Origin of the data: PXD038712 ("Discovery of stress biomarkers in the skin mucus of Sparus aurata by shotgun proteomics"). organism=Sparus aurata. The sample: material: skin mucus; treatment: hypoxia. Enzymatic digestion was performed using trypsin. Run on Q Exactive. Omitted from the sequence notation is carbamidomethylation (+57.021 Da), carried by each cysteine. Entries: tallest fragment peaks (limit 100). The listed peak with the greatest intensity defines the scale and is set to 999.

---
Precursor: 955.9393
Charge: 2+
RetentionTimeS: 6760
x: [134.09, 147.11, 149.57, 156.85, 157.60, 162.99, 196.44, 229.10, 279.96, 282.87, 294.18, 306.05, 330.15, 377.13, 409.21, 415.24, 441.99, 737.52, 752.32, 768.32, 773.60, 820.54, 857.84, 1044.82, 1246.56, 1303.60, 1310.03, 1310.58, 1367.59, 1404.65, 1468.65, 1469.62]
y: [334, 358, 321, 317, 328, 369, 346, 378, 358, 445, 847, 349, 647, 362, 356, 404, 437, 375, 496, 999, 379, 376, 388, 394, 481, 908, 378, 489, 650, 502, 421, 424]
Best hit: MPTITGPNISM(ox)PDMDFK
Match confidence: leaning, 65%
Not ruled out: MPTITGPNISMPDM(ox)DFK - doubtful, 35%
Positional isomers that this scan does not fully resolve.
Protein: AHNAK nucleoprotein (AHNAK, A0A671VWS5); Measured neutral mass: 1909.864 Da
Assigned peaks for the first candidate: 1303.60 is y12-CH4SO | 294.18 is y2 | 1367.59 is y12 | 330.15 is b3 | 1404.65 is y13-CH4SO | 752.32 is y6 | 1310.58 is y11 | 1468.65 is y13 | 229.10 is b2 | 147.11 is y1 | 409.21 is y3